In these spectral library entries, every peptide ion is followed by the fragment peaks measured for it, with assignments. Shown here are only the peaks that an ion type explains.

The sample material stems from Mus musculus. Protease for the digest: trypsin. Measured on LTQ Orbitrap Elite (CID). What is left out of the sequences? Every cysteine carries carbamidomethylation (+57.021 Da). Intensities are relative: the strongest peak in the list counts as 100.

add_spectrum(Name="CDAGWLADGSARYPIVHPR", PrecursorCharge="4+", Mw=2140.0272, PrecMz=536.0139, mzs=np.array([276.065, 347.102, 409.231, 418.237, 456.577, 480.259, 480.591, 508.300, 517.951, 518.285, 579.977, 590.202, 598.341, 598.984, 599.321, 622.663, 622.998, 626.850, 684.363, 703.286, 719.882, 776.427]), intensities=np.array([19, 23, 13, 20, 20, 37, 40, 17, 34, 42, 17, 23, 11, 27, 34, 28, 46, 43, 100, 38, 74, 13]), ann=["b2", "b3", "y3", "y11 3+", "y12 3+", "y13 3+", "y13 3+ iso1", "y4", "y14 3+", "y14 3+ iso1", "y15 3+", "b5", "y10 2+", "y16 3+", "y16 3+ iso1", "y17 3+", "y17 3+ iso1", "y11 2+", "y12 2+", "b6", "y13 2+", "y14 2+"])
Match confidence: 99%